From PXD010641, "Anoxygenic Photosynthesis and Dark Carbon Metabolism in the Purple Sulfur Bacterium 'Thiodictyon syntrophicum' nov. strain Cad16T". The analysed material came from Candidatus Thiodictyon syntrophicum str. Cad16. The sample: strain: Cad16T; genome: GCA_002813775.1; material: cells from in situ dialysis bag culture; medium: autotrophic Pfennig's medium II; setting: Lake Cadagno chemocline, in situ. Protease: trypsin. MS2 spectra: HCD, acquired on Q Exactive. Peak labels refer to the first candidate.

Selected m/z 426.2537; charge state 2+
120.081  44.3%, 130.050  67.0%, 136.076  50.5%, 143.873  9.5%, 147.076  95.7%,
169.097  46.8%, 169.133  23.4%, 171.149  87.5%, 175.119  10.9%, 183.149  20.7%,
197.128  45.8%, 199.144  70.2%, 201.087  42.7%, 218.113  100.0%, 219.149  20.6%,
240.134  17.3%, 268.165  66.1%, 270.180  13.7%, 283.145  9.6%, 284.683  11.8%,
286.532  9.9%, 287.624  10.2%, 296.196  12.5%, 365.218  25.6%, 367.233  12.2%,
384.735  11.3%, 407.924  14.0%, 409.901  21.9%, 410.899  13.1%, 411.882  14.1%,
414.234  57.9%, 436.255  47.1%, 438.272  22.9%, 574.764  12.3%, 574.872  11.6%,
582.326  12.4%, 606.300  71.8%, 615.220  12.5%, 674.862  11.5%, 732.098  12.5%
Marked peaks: 130.050: y1-NH3 | 147.076: y1 | 169.097: AP internal | 169.133: PV-CO internal | 171.149: a2 | 197.128: PV internal | 199.144: b2 | 201.087: y2-NH3 | 218.113: y2 | 240.134: APA internal | 268.165: VAP internal | 270.180: b3 | 365.218: PAPV internal | 367.233: b4 | 414.234: y4 | 436.255: PAPVA internal | 438.272: b5 | 582.326: y6
Peptide call: VVAPAPVAQ
Assignment confidence: firm, 99%
Competing matches: nothing close
Modifications: none | Formula: C39H66N10O11 | Theoretical neutral mass: 850.4913 Da | Bonds covered: 6 of 8 | Organism: Candidatus Thiodictyon | Precursor neutral mass: 850.493 Da | Order taken from the database: P6-V7